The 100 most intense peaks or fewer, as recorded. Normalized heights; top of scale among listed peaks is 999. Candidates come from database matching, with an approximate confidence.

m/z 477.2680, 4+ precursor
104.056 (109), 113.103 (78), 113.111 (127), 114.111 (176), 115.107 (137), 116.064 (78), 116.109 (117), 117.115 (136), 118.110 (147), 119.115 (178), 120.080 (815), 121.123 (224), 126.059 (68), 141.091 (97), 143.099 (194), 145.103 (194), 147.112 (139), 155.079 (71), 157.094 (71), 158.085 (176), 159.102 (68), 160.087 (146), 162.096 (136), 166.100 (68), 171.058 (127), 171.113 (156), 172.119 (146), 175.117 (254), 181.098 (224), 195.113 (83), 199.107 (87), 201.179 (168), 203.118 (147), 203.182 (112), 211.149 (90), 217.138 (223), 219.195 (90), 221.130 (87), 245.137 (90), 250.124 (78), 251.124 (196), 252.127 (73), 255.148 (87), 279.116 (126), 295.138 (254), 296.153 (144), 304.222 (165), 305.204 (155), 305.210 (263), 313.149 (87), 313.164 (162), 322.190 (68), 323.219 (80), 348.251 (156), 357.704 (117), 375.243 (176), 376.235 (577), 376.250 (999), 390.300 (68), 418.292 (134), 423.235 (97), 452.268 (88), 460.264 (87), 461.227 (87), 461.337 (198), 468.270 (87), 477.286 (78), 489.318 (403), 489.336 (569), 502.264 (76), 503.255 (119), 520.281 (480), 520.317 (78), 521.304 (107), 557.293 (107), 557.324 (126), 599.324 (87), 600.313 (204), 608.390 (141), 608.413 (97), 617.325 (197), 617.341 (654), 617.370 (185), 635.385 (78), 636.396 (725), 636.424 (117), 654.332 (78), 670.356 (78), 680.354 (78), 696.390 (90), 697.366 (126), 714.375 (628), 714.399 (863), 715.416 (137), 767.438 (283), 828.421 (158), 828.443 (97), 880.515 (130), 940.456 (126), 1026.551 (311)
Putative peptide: (itraq8)-AIFMIPTNPPPTFR (firm, 99%)
Modifications: an iTRAQ 8-plex tag on the N-terminus; Molecular formula: C83[13C]7H140N21[15N]O21S; Calculated monoisotopic mass: 1905.0489 Da; Precursor error: -3.2 ppm; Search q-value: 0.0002; Precursor neutral mass: 1905.043 Da; Stretches of unproven order: P6-T7
Peak assignments: 175.12 [y_1], 322.19 [y_2], 423.24 [y_3], 520.28 [y_4], 617.34 [y_5], 714.40 [y_6], 357.70 [y_6^2+], 828.44 [y_7], 1026.55 [y_9], 376.25 [b_1], 489.34 [b_2], 636.40 [b_3], 767.44 [b_4], 880.52 [b_5], 203.12 [y_3-18^2+], 503.26 [y_4-17], 599.32 [y_5-18], 600.31 [y_5-17], 696.39 [y_6-18], 697.37 [y_6-17], 348.25 [a_1], 461.34 [a_2], 608.41 [a_3], 171.11 [internal PT-28], 181.10 [internal PT-18], 195.11 [internal PP], 199.11 [internal PT], 251.12 [internal FM-28], 279.12 [internal FM], 295.14 [internal PTN-18], 313.15 [internal PTN], 104.06 [imm. M], 305.21 [cleaved tag], 113.10 [tag reporter], 113.11 [tag reporter], 114.11 [tag reporter], 115.11 [tag reporter], 116.11 [tag reporter], 117.12 [tag reporter], 118.11 [tag reporter], 119.12 [tag reporter], 252.13 [internal FM-28 13C]

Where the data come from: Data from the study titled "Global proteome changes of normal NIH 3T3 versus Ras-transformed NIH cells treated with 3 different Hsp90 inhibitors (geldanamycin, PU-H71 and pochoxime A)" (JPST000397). The sample comes from Mus musculus. Proteins were proteolysed with trypsin. For these measurements the instrument was TripleTOF 5600.